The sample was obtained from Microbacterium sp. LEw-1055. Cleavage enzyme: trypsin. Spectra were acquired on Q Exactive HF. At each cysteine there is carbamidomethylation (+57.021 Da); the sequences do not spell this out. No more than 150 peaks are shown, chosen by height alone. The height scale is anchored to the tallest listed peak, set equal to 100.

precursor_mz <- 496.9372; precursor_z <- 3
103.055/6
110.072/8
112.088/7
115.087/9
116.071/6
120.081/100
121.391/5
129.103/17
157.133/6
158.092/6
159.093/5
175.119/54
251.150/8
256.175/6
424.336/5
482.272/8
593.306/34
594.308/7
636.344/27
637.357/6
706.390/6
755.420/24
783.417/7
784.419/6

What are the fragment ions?
112.088 Imm-R-NH3, 120.081 b2-NH3²⁺, 158.092 y1-NH3, 175.119 y1, 256.175 b2, 482.272 b4, 593.306 y5, 594.308 y5 M+1, 636.344 b6, 706.390 y6, 755.420 a7, 783.417 b7, 784.419 b7 M+1

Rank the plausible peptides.
RVPEPGFIGVFDR
Est. probability: 0.90
Close rivals: RLPDPGFIGVFDR (0.05)
More than one peptide fits the precursor and some of the fragments.

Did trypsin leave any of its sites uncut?
Missed cleavage count: 1; located after R1.

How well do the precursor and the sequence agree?
Theoretical m/z 496.9368; mass error +0.9 ppm.

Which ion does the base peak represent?
m/z 120.081 is assigned as b2-NH3²⁺, that is, the first 2 residues (RV), charge 2+ after loss of ammonia.

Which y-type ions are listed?
y1, y5 and y6.